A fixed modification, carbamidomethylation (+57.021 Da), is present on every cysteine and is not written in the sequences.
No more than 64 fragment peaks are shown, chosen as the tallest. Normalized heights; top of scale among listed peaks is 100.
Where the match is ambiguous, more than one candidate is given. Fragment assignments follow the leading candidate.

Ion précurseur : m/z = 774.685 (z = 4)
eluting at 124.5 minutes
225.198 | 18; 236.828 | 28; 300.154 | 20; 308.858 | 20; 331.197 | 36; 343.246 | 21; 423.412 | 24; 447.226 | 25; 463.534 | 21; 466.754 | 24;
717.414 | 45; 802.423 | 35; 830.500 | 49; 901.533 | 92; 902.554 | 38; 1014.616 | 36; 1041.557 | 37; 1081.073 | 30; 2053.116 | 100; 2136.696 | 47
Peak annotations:
300.15: b3
331.20: y3
447.23: b4
466.75: b9-H2O^2+
717.41: y7
830.50: y8
901.53: y9
1014.62: y10
Candidate sequences:
- LGEFIGVPHVLTTTSGSSANLLALTALTSPK, 0.60

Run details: The sample analysed here came from Salmonella enterica subsp. enterica serovar Typhimurium str. 14028S. Sample details: strain: 14028s (NCTC 12023); genotype: wild type; material: whole cell lysate; treatment: growth temperature 20 °C; medium: LB medium. The proteins had been digested by trypsin. The spectra were recorded on Q Exactive.